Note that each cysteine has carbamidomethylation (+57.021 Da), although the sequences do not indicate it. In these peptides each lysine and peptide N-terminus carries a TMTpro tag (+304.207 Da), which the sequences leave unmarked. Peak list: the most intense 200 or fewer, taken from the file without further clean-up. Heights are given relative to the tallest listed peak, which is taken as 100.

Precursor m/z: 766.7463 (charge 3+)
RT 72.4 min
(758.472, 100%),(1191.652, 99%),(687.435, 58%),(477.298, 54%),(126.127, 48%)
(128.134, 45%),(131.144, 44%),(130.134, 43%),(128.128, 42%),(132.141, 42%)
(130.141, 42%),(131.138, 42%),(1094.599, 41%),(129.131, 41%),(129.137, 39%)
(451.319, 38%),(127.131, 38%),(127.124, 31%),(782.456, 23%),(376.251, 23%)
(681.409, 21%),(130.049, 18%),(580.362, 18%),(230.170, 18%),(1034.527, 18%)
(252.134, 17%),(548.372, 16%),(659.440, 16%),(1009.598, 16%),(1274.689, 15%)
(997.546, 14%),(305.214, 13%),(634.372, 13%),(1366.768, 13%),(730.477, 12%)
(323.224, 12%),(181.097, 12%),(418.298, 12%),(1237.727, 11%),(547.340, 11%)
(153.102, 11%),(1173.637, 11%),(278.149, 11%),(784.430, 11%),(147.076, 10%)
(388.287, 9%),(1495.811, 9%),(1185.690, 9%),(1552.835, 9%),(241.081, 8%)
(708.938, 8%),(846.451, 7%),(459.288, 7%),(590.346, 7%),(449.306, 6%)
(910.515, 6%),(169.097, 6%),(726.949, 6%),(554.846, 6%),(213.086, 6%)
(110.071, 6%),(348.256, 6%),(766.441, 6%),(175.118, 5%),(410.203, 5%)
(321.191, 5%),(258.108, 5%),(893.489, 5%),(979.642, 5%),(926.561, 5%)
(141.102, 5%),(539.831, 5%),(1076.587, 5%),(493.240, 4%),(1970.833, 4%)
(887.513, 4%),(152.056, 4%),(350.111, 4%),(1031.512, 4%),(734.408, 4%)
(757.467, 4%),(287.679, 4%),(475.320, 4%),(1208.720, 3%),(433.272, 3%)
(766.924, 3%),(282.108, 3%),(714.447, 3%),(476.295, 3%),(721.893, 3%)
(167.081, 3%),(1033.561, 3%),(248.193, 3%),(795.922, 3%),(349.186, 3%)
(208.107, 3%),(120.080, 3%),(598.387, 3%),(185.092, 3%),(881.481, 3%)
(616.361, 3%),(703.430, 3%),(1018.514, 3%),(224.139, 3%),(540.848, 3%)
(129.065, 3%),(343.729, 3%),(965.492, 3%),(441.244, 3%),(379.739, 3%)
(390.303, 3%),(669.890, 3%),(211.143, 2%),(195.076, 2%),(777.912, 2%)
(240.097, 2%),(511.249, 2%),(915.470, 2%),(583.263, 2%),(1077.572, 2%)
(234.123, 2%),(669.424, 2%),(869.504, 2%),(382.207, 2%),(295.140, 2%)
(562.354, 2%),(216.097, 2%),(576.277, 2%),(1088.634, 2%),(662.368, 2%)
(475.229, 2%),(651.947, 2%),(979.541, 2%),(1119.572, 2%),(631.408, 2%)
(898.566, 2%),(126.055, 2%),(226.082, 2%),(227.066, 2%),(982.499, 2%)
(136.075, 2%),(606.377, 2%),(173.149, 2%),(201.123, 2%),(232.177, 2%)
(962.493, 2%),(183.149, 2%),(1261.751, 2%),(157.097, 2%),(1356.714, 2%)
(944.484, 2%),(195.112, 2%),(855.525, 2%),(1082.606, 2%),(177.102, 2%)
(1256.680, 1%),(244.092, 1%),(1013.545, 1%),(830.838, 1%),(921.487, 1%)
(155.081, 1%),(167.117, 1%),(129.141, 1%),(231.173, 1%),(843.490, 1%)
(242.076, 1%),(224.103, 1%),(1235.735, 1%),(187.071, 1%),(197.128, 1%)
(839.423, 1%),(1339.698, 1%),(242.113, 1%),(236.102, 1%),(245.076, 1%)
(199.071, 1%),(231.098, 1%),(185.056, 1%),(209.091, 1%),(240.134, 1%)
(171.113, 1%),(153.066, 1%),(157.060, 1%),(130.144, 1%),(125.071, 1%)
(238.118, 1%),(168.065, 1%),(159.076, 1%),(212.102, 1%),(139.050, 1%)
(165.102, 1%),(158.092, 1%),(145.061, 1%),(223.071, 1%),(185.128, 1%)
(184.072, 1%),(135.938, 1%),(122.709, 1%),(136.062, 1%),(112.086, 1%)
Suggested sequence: ATPLAPAT(ph)PPSQTTEK, firm
Mods: phosphorylation on T8
Chemical formula: C86[13C]14H167N20[15N]4O34P
Monoisotopic mass: 2297.2165 Da
Precursor error: +0.2 ppm
Cleavages seen: 14 of 15
From protein: MKIAA3011 protein (Zfp212, Q6ZPF1)
Neutral mass: 2297.217 Da
Labelled peaks: 451.319: y1, 580.362: y2, 681.409: y3, 782.456: y4, 910.515: y5, 997.546: y6, 1094.599: y7, 1191.652: y8, 376.251: b1, 477.298: b2, 687.435: b4, 758.472: b5, 855.525: b6, 926.561: b7, 562.354: y2-H2O, 893.489: y5-NH3, 979.541: y6-H2O, 1076.587: y7-H2O, 1077.572: y7-NH3, 1173.637: y8-H2O, 1274.689: y9-H3PO4, 721.893: y11-H3PO4²⁺, 459.288: b2-H2O, 669.424: b4-H2O, 1009.598: b8-H3PO4, 348.256: a1, 449.306: a2, 659.440: a4, 730.477: a5, 898.566: a7, 141.102: internal AP-CO, 157.097: internal PS-CO, 167.081: internal PS-H2O, 167.117: internal PP-CO, 169.097: internal AP, 183.149: internal PL-CO, 185.092: internal PS, 185.128: internal LA, 195.112: internal PP, 211.143: internal PL, 213.086: internal TE-H2O, 216.097: internal SQ, 231.098: internal TE, 240.134: internal APA, 350.111: internal PAT(ph), 410.203: internal PPSQ, 511.249: internal PPSQT, 305.214: tag ion, 126.127: reporter, 127.124: reporter, 127.131: reporter, 128.128: reporter, 128.134: reporter, 129.131: reporter, 129.137: reporter, 129.141: reporter, 130.134: reporter, 130.141: reporter, 130.144: reporter, 131.138: reporter, 131.144: reporter, 132.141: reporter

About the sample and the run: Sample from Mus musculus. Sample details: material: chondrocytes; extract: phosphopeptide enriched (Fe-NTA); fraction: 11. The proteins had been digested by trypsin. Note that the instrument was Orbitrap Fusion Lumos.